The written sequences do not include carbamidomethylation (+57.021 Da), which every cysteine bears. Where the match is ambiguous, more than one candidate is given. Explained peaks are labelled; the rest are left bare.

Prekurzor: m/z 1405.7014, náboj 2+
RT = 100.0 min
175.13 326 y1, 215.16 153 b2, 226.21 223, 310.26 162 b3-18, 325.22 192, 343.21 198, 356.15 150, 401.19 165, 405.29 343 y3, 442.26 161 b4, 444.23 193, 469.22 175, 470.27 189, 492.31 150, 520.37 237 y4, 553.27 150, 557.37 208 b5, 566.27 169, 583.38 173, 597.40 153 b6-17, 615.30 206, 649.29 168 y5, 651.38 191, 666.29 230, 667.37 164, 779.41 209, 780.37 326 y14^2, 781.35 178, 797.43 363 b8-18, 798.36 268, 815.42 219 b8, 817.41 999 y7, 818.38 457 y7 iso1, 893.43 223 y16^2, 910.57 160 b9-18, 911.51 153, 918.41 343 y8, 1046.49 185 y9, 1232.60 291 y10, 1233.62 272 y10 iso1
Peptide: ITLNDGNSIPQVGLGVWQTPAEDTER
Confidence: 0.99
Mods: none; Monoisotopic mass: 2809.3883 Da; Precursor mass error: -0.0 ppm; Intensity explained: 61%; Bond coverage: 14 of 25; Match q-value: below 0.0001

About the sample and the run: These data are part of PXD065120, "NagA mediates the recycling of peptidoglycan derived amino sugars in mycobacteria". Species of origin: Mycolicibacterium smegmatis. Sample conditions: material: whole cells; medium: Middlebrook 7H9; time: mid-exponential phase (OD600 0.8); genotype: wild type. Digestion of the proteins employed trypsin. Spectra from Orbitrap Fusion. MS2 resolution: low (0.5 m/z tolerance).